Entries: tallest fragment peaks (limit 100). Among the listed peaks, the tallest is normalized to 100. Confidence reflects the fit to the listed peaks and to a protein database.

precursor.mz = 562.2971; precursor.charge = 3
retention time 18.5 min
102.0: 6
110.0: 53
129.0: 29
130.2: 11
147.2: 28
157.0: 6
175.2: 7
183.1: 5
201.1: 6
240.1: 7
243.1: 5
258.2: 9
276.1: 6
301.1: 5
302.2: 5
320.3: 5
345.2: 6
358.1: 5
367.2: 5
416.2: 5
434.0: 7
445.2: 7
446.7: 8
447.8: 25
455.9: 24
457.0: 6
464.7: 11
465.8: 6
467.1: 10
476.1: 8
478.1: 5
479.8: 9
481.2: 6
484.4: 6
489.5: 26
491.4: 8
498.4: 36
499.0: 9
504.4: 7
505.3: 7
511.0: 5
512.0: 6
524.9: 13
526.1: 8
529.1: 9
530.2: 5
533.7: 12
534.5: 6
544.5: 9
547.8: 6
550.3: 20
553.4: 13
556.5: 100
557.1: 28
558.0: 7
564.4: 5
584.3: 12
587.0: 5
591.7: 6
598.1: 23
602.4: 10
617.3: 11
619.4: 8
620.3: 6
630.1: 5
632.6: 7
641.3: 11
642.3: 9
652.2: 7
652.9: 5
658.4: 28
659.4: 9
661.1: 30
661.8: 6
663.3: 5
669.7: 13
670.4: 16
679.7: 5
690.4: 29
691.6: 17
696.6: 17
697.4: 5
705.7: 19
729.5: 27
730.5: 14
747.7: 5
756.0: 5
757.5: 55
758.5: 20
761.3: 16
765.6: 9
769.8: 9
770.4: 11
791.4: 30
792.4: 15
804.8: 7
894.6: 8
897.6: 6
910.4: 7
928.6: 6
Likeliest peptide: RPLFSGVHTAQSGAEK
Conf.: 0.99
Modifications: none; Calculated mass: 1683.8693 Da; Precursor mass error: +0.1 ppm; Share of listed intensity explained: 48%; Bond coverage: 9 of 15; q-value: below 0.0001; Protein match: Leucine rich repeat-containing protein (TGME49_294930, A0A125YW80); Protein's organism: Toxoplasma gondii; Order taken from the database: R1-L3, F4-G6, S12-A14
Explained peaks:
110.0 → immonium H
147.2 → y1+
276.1 → y2+
367.2 → b3+
447.8 → b8++
464.7 → y9++
489.5 → b9-H2O++
491.4 → y5+
498.4 → b9++
524.9 → b10-H2O++
556.5 → precursor-H2O+++
598.1 → b11++
602.4 → y6-NH3+
619.4 → y6+
641.3 → b12++ or b6-NH3+
658.4 → b6+
659.4 → b6+ 13C
661.1 → b13-H2O++
690.4 → y7+
705.7 → b14++
757.5 → b7+
758.5 → b7+ 13C
791.4 → y8+
792.4 → y8+ 13C
894.6 → b8+
928.6 → y9+

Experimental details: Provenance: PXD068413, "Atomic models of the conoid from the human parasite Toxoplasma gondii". This one is from Toxoplasma gondii. The proteins had been digested by trypsin. What were the spectra measured on? Orbitrap Eclipse. The fragment scans are low resolution (about ±0.5 m/z).